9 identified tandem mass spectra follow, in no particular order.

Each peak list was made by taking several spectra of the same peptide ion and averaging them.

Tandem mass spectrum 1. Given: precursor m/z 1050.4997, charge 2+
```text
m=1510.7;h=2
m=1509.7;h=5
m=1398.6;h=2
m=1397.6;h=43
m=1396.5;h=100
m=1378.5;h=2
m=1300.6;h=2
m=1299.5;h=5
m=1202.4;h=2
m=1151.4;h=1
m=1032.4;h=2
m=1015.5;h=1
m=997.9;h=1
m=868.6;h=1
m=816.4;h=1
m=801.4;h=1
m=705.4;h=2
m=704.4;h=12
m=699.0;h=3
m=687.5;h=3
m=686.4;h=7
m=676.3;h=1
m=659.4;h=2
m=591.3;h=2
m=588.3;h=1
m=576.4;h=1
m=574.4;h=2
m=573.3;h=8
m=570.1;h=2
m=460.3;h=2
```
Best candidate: LSYVQLPPPSSDYYEDAR - 0.90
Modified residues: none | Molecular formula: C95H138N22O32 | Organism: Schizosaccharomyces pombe
Labelled peaks: y6 = 816.4 | y10 = 1202.4 | y11 = 1299.5 | y12 = 1396.5 | y12²⁺ = 699.0 | y13 = 1509.7 | b5 = 591.3 | b6 = 704.4 | b7 = 801.4 | b5-H2O = 573.3 | b6-H2O = 686.4 | b6-H2O M+1 = 687.5 | b6 M+1 = 705.4 | y11 M+1 = 1300.6 | y12 M+1 = 1397.6 | y13 M+1 = 1510.7

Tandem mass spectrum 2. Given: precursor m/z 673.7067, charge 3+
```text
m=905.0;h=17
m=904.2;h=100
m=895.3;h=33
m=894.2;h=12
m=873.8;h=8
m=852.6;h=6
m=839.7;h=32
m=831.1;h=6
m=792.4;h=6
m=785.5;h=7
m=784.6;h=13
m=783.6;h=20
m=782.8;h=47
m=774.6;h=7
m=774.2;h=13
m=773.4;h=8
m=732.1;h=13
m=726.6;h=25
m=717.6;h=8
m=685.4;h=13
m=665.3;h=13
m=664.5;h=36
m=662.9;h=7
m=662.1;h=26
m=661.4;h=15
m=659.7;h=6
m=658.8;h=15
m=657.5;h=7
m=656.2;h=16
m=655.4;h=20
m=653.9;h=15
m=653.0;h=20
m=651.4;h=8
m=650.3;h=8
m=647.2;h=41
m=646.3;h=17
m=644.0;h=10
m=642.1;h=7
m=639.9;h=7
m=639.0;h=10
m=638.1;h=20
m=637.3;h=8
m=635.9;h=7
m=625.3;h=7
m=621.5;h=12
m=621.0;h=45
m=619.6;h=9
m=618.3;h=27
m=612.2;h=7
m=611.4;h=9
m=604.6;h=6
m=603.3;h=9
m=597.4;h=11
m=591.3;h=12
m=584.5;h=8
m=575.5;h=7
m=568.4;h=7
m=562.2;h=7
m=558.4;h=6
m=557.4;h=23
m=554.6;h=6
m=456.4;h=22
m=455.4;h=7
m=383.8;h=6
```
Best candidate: LVELLM[Oxidation]HPSAQVQTPALR - 0.99
Modified residues: oxidation on M6 | Molecular formula: C89H151N25O26S | Organism: Schizosaccharomyces pombe
Labelled peaks: y4 = 456.4 | y5 = 557.4 | y6 = 685.4 | y11²⁺ = 584.5 | y12²⁺ = 653.0 | y13²⁺ = 726.6 | y15²⁺ = 839.7 | y16²⁺ = 904.2 | y16³⁺ = 603.3 | b4 = 455.4 | b5 = 568.4 | b7 = 852.6 | b11²⁺ = 618.3 | b13²⁺ = 732.1 | b14²⁺ or y14²⁺ = 782.8 | y5 M+1 = 558.4

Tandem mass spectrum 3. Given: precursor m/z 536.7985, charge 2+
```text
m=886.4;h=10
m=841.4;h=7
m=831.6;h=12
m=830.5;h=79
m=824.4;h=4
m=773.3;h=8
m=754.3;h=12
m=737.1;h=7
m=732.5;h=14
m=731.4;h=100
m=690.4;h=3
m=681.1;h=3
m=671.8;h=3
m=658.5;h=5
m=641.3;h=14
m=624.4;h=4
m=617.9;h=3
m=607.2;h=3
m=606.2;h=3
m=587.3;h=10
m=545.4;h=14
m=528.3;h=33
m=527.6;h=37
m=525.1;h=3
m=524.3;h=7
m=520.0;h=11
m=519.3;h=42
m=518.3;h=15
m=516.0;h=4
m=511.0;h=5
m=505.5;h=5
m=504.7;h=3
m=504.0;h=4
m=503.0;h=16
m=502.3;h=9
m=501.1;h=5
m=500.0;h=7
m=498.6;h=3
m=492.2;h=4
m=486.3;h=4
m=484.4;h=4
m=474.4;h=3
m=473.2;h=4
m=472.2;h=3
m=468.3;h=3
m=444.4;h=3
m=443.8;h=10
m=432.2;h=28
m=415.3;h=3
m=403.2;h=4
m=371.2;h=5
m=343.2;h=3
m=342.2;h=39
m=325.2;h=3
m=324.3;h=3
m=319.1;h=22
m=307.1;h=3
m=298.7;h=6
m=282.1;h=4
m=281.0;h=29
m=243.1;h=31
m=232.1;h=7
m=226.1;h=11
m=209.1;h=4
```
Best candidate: NQVWIISGR - 0.99
Modified residues: none | Molecular formula: C48H77N15O13 | Organism: Schizosaccharomyces pombe
Labelled peaks: y2 = 232.1 | y3 = 319.1 | y4 = 432.2 | y5 = 545.4 | y6 = 731.4 | y7 = 830.5 | b2 = 243.1 | b3 = 342.2 | b5 = 641.3 | b6 = 754.3 | b7 = 841.4 | y4-NH3 = 415.3 | b2-NH3 = 226.1 | b3-NH3 = 325.2 | b5-NH3 = 624.4 | b7-NH3 = 824.4 | precursor-H2O²⁺ = 527.6 | y6 M+1 = 732.5 | y7 M+1 = 831.6

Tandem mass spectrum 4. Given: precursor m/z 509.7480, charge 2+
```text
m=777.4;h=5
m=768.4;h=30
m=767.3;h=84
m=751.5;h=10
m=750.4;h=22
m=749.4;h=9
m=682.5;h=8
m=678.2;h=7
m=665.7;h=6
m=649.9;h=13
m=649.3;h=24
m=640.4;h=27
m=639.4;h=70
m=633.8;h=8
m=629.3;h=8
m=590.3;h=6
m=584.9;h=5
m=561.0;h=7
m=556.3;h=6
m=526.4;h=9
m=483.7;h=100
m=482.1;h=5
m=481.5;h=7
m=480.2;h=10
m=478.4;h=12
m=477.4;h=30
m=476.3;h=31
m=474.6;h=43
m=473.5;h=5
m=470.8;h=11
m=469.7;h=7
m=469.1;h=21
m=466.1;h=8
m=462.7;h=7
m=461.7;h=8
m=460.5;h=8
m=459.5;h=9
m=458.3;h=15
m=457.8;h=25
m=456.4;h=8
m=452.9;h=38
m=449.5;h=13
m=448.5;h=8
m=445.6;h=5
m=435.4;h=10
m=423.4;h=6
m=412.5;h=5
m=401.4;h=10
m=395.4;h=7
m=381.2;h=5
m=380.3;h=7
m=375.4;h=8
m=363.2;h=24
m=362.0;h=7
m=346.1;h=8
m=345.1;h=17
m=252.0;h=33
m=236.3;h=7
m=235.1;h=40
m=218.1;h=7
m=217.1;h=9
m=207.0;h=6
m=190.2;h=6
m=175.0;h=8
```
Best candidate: NHQYMGLR - 0.99
Modified residues: none | Molecular formula: C43H67N15O12S | Organism: Schizosaccharomyces pombe
Labelled peaks: y1 = 175.0 | y3 = 345.1 | y4 = 476.3 | y5 = 639.4 | y6 = 767.3 | y7²⁺ = 452.9 | b2 = 252.0 | b2-NH3 = 235.1 | b3-H2O = 362.0 | b3-NH3 = 363.2 | y5 M+1 = 640.4 | y6 M+1 = 768.4

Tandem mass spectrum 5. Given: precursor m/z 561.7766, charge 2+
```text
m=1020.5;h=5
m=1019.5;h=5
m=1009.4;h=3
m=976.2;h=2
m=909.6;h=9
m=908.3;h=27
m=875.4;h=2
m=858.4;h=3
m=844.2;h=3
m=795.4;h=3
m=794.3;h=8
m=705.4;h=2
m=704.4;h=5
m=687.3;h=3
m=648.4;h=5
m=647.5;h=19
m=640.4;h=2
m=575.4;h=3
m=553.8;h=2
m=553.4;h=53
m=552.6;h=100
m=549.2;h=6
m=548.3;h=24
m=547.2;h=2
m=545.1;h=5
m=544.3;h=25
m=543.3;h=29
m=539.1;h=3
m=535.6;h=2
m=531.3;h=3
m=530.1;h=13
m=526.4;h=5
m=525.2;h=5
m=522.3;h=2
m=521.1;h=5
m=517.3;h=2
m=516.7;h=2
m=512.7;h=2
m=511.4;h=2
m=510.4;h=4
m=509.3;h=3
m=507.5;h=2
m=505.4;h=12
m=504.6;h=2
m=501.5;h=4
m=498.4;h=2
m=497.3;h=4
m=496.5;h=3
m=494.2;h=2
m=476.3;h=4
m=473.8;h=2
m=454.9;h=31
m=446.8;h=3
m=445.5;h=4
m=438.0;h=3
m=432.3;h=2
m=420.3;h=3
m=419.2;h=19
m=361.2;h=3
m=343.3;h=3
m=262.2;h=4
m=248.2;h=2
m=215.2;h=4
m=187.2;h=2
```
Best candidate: LTNM[Oxidation]VEGNTK - 0.99
Modified residues: oxidation on M4 | Molecular formula: C45H79N13O18S | Organism: Schizosaccharomyces pombe
Labelled peaks: y2 = 248.2 | y4 = 419.2 | y5 = 548.3 | y6 = 647.5 | y7 = 794.3 | y8 = 908.3 | y8²⁺ = 454.9 | y9 = 1009.4 | y9²⁺ = 505.4 | b2 = 215.2 | b4 = 476.3 | b5 = 575.4 | b6 = 704.4 | b8 = 875.4 | b6-NH3 = 687.3 | b8-NH3 = 858.4 | a2 = 187.2 | precursor-H2O²⁺ = 552.6 | y4 M+1 = 420.3 | y5 M+1 = 549.2 | y6 M+1 = 648.4 | b6 M+1 = 705.4 | y7 M+1 = 795.4

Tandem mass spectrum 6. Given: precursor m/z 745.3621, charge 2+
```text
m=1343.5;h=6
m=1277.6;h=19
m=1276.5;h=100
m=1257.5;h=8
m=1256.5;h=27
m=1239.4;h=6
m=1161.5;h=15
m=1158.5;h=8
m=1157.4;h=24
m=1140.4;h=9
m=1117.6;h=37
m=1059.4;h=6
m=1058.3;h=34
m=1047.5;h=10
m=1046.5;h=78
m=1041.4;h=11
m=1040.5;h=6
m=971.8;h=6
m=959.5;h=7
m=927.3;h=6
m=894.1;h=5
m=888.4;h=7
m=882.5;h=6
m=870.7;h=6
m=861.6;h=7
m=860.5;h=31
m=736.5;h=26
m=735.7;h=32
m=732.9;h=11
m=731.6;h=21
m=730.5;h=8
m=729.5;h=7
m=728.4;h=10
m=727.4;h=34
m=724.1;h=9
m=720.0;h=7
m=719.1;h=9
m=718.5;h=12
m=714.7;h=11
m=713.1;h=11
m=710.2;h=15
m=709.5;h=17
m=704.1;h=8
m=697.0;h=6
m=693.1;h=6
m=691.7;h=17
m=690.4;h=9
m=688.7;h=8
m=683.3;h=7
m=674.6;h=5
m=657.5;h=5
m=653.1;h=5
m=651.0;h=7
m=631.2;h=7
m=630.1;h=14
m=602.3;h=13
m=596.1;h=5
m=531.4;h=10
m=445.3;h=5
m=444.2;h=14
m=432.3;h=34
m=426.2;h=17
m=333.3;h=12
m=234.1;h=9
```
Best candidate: NVDDWEEAVVVSK - 0.99
Modified residues: none | Molecular formula: C65H100N16O24 | Organism: Schizosaccharomyces pombe
Labelled peaks: y2 = 234.1 | y3 = 333.3 | y4 = 432.3 | y5 = 531.4 | y6 = 602.3 | y7 = 731.6 | y8 = 860.5 | y9 = 1046.5 | y10 = 1161.5 | y11 = 1276.5 | b4 = 444.2 | b5 = 630.1 | b7 = 888.4 | b8 = 959.5 | b9 = 1058.3 | b10 = 1157.4 | b11 = 1256.5 | b12 = 1343.5 | b4-H2O = 426.2 | b9-H2O = 1040.5 | b9-NH3 = 1041.4 | b10-NH3 = 1140.4 | b11-NH3 = 1239.4 | b4 M+1 = 445.3 | b5 M+1 = 631.2 | y8 M+1 = 861.6 | y9 M+1 = 1047.5 | b9 M+1 = 1059.4 | b10 M+1 = 1158.5 | b11 M+1 = 1257.5 | y11 M+1 = 1277.6

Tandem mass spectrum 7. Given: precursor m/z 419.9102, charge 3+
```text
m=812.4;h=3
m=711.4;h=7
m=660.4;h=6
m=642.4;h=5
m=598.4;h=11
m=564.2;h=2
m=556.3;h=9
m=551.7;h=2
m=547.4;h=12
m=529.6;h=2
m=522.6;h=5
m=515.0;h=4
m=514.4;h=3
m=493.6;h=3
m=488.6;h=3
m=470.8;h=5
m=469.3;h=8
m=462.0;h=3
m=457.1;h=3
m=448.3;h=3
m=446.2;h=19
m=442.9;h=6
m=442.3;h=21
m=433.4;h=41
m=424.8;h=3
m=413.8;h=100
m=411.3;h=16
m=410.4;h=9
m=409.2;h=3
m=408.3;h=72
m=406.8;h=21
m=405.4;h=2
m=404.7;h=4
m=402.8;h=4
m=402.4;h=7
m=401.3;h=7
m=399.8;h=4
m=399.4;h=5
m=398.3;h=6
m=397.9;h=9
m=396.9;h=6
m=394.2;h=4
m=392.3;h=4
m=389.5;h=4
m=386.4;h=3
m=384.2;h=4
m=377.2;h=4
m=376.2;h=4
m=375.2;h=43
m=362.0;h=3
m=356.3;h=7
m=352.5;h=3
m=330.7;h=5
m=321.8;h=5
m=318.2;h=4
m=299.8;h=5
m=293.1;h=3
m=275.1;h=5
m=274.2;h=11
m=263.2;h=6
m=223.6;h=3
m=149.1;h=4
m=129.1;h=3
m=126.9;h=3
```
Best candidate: KINIELTAGGGGK - 0.99
Modified residues: none | Molecular formula: C54H96N16O18 | Organism: Schizosaccharomyces pombe
Labelled peaks: y4 = 318.2 | y5 = 375.2 | y6 = 446.2 | y6²⁺ = 223.6 | y7²⁺ = 274.2 | y8 = 660.4 | y8²⁺ = 330.7 | b4 = 469.3 | b5 = 598.4 | b6 = 711.4 | b7²⁺ = 406.8 | b8²⁺ = 442.3 | b9²⁺ = 470.8 | y1-H2O = 129.1 | b7-H2O²⁺ = 397.9 | b8-H2O²⁺ = 433.4 | y7 or b12-H2O²⁺ = 547.4 | b12²⁺ or y12-H2O²⁺ = 556.3 | precursor-H2O³⁺ = 413.8 | y5 M+1 = 376.2

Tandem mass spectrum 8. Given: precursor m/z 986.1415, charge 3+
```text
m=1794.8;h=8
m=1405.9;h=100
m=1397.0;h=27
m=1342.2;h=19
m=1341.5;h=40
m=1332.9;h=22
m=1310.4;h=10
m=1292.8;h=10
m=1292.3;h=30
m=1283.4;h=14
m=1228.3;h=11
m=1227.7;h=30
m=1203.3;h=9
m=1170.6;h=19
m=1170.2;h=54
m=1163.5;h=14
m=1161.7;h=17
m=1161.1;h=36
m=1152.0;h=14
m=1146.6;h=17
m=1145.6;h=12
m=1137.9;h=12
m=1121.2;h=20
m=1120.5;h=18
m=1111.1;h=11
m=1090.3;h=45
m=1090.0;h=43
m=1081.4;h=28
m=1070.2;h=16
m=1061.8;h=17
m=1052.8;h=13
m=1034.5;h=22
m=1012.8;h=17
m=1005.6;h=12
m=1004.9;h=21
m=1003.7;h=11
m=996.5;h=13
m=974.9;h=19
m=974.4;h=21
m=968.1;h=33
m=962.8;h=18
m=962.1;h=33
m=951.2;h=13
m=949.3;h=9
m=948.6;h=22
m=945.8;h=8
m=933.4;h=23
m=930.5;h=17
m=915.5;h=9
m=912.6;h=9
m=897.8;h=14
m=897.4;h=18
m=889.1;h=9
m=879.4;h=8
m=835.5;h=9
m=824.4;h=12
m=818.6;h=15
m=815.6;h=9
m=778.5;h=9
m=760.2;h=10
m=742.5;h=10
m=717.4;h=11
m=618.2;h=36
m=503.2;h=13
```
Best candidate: STAYELLGLPHTYEAFETDTVDEVQK - 0.99
Modified residues: none | Molecular formula: C132H198N30O47 | Organism: Schizosaccharomyces pombe
Labelled peaks: y4 = 503.2 | y5 = 618.2 | y6 = 717.4 | y7 = 818.6 | y8 = 933.4 | y9 = 1034.5 | y10 = 1163.5 | y11 = 1310.4 | y17²⁺ = 1004.9 | y18²⁺ = 1061.8 | y19²⁺ = 1090.3 | y20²⁺ = 1146.6 | y21²⁺ = 1203.3 | b7 = 778.5 | b8 = 835.5 | b9 = 948.6 | b15²⁺ = 824.4 | b16²⁺ = 897.4 | b17²⁺ = 962.1 | b18²⁺ = 1012.8 | b19²⁺ = 1070.2 | b20²⁺ = 1120.5 | b21²⁺ = 1170.2 | b22²⁺ = 1227.7 | b23²⁺ = 1292.3 | b24²⁺ = 1341.5 | b25²⁺ = 1405.9 | y8-H2O = 915.5 | y10-H2O = 1145.6 | b9-H2O = 930.5 | b18-H2O²⁺ = 1003.7 | b21-H2O²⁺ = 1161.1

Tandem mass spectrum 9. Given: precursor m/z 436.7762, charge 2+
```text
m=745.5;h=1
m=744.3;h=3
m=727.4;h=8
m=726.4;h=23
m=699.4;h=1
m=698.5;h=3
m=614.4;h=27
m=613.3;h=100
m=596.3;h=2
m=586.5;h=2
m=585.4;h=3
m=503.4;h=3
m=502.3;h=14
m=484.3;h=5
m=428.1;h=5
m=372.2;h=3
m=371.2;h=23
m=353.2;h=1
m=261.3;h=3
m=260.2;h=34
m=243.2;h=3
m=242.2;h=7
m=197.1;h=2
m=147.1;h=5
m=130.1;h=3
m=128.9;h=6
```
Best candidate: KEILEIK - 0.95
Modified residues: none | Molecular formula: C40H73N9O12 | Organism: Schizosaccharomyces pombe
Labelled peaks: y1 = 147.1 | y2 = 260.2 | y4 = 502.3 | y6 = 744.3 | b3 = 371.2 | b5 = 613.3 | b6 = 726.4 | y2-H2O = 242.2 | b3-H2O = 353.2 | b5-NH3 = 596.3 | a5 = 585.4 | a6 = 698.5 | y4 M+1 = 503.4 | b5 M+1 = 614.4

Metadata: Sample organism: Schizosaccharomyces pombe. Which fragmentation method? CID. The fragment scans are low resolution (about ±0.5 m/z).